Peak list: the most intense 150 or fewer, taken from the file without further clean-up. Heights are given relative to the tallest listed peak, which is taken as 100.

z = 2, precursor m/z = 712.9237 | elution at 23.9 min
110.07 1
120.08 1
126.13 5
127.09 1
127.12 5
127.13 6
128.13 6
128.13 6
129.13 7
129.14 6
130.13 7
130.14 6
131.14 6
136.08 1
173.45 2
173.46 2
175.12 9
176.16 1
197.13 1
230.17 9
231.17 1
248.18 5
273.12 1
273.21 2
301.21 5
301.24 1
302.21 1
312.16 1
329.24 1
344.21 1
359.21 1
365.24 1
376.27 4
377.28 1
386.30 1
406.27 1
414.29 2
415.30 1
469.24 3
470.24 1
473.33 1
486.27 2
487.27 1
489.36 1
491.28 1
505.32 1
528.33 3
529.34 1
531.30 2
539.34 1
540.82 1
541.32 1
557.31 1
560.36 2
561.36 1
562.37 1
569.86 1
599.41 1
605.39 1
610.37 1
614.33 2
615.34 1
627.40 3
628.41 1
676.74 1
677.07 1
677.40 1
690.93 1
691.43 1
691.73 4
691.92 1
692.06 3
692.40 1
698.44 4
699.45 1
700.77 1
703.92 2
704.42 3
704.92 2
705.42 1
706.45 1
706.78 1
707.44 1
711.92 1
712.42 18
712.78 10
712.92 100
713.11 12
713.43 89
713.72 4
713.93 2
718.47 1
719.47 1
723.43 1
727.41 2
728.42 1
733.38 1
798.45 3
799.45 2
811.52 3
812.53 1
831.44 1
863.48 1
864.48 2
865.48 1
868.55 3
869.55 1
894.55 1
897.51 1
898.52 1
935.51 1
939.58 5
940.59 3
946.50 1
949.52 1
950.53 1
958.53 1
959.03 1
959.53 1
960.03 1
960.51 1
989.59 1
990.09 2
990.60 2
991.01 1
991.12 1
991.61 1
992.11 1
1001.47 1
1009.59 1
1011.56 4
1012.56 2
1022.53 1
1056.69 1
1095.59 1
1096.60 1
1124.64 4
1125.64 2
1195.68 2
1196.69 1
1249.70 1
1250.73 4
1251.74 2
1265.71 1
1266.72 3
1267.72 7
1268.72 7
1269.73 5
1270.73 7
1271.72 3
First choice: (tmt)-AINVALGAPVDR
Probability: 99%
PTMs: a TMT 6/10/11-plex tag on the N-terminus
Calculated mass: 1423.8350 Da
Error: -1.5 ppm
Explained intensity: 68%
Bonds covered: 9 of 11
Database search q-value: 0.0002
Source protein: Uncharacterized aarF domain-containing protein kinase 5 (ADCK5, Q3MIX3)
Position in protein: 489-500
Neutral mass: 1423.833 Da
Order taken from the database: P9-D11
Peaks accounted for: {"175.12": "y1", "486.27": "y4", "557.31": "y5", "614.33": "y6", "727.41": "y7", "798.45": "y8", "897.51": "y9", "1011.56": "y10", "1124.64": "y11", "301.21": "b1", "414.29": "b2", "528.33": "b3", "627.40": "b4", "698.44": "b5", "811.52": "b6", "868.55": "b7", "939.58": "b8", "1250.73": "b11", "273.12": "y2-NH3", "469.24": "y4-NH3", "610.37": "b4-NH3", "273.21": "a1", "386.30": "a2", "599.41": "a4", "703.92": "precursor-H2O++", "704.42": "precursor-NH3++", "712.92": "precursor++", "197.13": "int. PV", "312.16": "int. PVD", "230.17": "tag ion", "126.13": "tag reporter", "127.12": "tag reporter", "127.13": "tag reporter", "128.13": "tag reporter", "128.13": "tag reporter", "129.13": "tag reporter", "129.14": "tag reporter", "130.13": "tag reporter", "130.14": "tag reporter", "131.14": "tag reporter", "231.17": "tag ion isotope", "302.21": "b1 isotope", "415.30": "b2 isotope", "470.24": "y4-NH3 isotope", "487.27": "y4 isotope", "628.41": "b4 isotope", "699.45": "b5 isotope", "704.92": "precursor-NH3++ isotope", "705.42": "precursor-NH3++ 2nd isotope", "713.43": "precursor++ isotope", "713.93": "precursor++ 2nd isotope", "799.45": "y8 isotope", "812.53": "b6 isotope", "869.55": "b7 isotope", "898.52": "y9 isotope", "940.59": "b8 isotope", "1012.56": "y10 isotope", "1125.64": "y11 isotope", "1251.74": "b11 isotope"}

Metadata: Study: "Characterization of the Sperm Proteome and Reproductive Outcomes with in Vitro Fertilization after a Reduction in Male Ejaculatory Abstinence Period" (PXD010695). The origin of the sample is Homo sapiens. Conditions of this sample: material: sperm from semen; clinical group: normal. Digestion: trypsin. Measured on Orbitrap Fusion (HCD).